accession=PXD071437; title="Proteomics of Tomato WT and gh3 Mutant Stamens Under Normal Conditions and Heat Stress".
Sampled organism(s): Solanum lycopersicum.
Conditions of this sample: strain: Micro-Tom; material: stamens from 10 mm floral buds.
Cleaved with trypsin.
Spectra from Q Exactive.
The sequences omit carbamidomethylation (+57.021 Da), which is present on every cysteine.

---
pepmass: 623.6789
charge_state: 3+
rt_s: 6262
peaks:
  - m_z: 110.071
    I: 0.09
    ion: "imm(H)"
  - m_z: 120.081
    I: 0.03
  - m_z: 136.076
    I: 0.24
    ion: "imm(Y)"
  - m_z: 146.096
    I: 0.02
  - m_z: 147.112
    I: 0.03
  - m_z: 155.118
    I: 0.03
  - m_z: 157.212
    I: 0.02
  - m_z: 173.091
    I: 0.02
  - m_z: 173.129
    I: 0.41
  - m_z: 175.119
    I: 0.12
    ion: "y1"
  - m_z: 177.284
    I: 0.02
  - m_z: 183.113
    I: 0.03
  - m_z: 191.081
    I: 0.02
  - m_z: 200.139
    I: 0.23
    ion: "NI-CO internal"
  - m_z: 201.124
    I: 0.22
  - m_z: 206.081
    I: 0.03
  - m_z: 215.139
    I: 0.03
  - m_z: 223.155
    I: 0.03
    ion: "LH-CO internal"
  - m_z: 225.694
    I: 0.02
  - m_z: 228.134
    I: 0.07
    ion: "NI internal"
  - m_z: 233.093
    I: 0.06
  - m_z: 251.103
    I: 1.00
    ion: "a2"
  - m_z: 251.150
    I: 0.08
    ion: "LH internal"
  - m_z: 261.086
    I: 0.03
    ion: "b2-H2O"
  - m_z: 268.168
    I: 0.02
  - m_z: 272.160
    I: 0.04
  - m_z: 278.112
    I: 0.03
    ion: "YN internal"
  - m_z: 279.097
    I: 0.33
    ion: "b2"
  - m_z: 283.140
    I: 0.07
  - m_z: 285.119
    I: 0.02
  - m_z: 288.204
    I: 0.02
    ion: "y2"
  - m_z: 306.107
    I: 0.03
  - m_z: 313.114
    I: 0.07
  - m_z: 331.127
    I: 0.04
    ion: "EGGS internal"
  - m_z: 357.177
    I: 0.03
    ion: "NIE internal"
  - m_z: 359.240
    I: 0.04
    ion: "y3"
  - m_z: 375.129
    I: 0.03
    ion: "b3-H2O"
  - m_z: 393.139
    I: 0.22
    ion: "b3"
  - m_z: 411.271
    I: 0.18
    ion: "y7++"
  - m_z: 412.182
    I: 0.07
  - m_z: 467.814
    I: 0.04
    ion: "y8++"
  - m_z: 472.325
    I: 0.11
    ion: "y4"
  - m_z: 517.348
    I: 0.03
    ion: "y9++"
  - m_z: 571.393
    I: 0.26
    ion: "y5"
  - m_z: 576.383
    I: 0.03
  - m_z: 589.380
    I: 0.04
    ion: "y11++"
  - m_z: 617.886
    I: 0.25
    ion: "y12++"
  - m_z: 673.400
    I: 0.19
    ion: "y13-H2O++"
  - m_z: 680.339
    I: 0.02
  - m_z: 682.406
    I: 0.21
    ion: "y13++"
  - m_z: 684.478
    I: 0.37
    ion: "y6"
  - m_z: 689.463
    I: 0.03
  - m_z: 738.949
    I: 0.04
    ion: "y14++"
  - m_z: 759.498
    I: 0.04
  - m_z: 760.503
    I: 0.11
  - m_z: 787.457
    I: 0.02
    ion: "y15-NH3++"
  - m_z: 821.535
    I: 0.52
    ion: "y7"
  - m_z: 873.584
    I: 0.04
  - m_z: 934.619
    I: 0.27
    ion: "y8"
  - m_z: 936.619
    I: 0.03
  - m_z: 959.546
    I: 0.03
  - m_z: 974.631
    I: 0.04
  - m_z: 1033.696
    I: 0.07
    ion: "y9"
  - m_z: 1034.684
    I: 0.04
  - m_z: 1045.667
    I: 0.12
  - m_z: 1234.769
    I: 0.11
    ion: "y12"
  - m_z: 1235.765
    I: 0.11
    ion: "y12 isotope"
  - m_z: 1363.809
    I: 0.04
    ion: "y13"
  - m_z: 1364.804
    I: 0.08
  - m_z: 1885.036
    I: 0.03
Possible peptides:
#1 DYNIEGGSVLHLVLALR (99%)
Formula: C84H137N23O25
Precursor mass error: -0.4 ppm
Share of listed intensity explained: 74%
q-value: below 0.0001
Measured neutral mass: 1868.015 Da
Residues whose order the peaks leave open: D1-Y2, G7-S8